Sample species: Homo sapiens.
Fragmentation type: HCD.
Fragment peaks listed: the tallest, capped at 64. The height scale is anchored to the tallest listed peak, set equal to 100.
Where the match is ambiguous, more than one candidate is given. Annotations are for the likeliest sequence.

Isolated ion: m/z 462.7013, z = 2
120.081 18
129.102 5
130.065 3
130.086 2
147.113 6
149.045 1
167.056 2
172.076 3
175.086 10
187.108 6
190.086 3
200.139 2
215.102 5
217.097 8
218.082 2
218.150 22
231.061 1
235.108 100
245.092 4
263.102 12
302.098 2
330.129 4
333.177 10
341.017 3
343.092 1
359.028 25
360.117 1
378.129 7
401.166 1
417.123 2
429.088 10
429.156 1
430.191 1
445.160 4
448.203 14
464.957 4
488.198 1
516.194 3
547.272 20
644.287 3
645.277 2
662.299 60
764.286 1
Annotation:
| m/z | ion |
|---|---|
| 147.113 | y1 |
| 218.150 | y2 |
| 333.177 | y3 |
| 448.203 | y4 |
| 547.272 | y5 |
| 662.299 | y6 |
| 263.102 | b2 |
| 378.129 | b3 |
| 129.102 | y1-H2O |
| 130.086 | y1-NH3 |
| 200.139 | y2-H2O |
| 430.191 | y4-H2O |
| 644.287 | y6-H2O |
| 645.277 | y6-NH3 |
| 245.092 | b2-H2O |
| 360.117 | b3-H2O |
| 235.108 | a2 |
| 187.108 | internal DV-CO |
| 215.102 | internal DV |
| 231.061 | internal DD |
| 302.098 | internal DDA |
| 330.129 | internal DVD |
| 401.166 | internal VDDA |
| 120.081 | Imm-F |
Top candidate: DFDVDDAK 0.99
Chemical formula: C39H57N9O17
Calculated monoisotopic mass: 923.3872 Da
Explained intensity: 78%
Bond coverage: 6 of 7